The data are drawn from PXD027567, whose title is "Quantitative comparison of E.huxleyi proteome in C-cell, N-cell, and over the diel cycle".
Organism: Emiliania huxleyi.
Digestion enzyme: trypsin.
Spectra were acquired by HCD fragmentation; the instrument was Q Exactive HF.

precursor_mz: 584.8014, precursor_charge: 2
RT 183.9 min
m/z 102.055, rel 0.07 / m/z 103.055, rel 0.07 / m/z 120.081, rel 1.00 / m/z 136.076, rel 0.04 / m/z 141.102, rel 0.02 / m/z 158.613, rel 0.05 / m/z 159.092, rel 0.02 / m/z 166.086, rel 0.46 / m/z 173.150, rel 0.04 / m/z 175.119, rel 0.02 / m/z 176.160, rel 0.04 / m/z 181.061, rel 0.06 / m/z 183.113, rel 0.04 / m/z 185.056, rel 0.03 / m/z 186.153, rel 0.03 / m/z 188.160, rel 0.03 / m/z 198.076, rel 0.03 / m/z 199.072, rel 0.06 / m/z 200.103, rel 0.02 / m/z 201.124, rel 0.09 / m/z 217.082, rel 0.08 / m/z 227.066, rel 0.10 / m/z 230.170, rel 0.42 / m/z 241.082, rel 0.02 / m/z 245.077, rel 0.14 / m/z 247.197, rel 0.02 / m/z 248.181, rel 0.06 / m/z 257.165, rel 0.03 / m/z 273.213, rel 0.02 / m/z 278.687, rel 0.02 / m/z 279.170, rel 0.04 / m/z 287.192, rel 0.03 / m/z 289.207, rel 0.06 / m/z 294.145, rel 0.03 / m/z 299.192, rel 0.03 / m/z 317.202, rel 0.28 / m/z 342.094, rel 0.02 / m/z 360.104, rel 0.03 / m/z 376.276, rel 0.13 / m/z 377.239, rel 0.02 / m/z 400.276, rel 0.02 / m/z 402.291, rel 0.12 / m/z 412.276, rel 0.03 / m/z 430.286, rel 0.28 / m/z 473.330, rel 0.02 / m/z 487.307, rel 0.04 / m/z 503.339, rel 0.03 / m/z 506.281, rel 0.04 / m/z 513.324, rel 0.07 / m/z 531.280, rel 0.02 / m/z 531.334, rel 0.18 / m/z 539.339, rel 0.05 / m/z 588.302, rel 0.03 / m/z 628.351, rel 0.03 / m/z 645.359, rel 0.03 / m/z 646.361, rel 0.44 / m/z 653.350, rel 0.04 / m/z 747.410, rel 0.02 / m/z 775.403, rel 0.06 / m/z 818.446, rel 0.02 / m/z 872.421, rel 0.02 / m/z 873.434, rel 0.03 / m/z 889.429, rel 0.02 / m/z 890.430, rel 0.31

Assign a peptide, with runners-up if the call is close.
(+229.16)-SLTDEDLF
Assignment confidence: confident

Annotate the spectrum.
102.055 = Imm-E, 120.081 = Imm-F, 166.086 = y1, 199.072 = TD-H2O internal, 217.082 = TD internal, 227.066 = DE-H2O internal, 230.170 = cleaved tag, 245.077 = DE internal, 279.170 = y2, 289.207 = a1, 317.202 = b1, 342.094 = DED-H2O internal, 360.104 = DED internal, 402.291 = a2, 412.276 = b2-H2O, 430.286 = b2, 503.339 = a3, 513.324 = b3-H2O, 531.334 = b3, 628.351 = b4-H2O, 646.361 = b4, 747.410 = a5, 775.403 = b5, 872.421 = b6-H2O, 890.430 = b6

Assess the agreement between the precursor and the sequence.
The calculated value is m/z 584.8004, and the resulting error is +1.7 ppm.

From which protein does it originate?
Photosystem II extrinsic protein V (psbV, Q4G368), residues 133 to 140.

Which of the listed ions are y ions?
y1 and y2.

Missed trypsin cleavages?
The peptide contains none.